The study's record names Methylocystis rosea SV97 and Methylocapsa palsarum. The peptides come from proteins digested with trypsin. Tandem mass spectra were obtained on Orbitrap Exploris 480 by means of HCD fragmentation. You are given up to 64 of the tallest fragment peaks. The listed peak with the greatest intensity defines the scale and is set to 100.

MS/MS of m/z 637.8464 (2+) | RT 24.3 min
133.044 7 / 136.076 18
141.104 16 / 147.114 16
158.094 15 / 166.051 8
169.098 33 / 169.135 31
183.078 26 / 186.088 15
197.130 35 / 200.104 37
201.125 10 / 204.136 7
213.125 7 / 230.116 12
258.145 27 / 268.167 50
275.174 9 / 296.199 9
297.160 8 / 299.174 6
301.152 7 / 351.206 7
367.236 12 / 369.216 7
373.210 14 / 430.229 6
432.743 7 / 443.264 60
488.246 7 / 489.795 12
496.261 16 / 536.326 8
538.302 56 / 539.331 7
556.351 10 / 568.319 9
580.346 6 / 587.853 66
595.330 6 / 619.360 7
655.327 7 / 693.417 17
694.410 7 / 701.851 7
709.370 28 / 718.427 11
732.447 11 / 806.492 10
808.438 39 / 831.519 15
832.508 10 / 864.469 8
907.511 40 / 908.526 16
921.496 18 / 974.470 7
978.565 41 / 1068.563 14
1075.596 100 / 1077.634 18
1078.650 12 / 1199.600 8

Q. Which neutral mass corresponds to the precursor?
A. By the relation M = (m/z − 1.00728) × 2, M is 1273.678 Da.

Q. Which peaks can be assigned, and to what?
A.
ion	m/z
y4	496.26
y5	595.33
y6	709.37
y7	808.44
y8	907.51
y9	978.57
y10	1075.60
y10^2	538.30
b2	200.10
b3	297.16
y1-NH3	158.09
b2-NH3	183.08
internal PAV	268.17
internal PAVV	367.24
imm(Y)	136.08

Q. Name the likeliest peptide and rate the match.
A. AQPAVVNVYASR
Certainty: very high
Could also be: none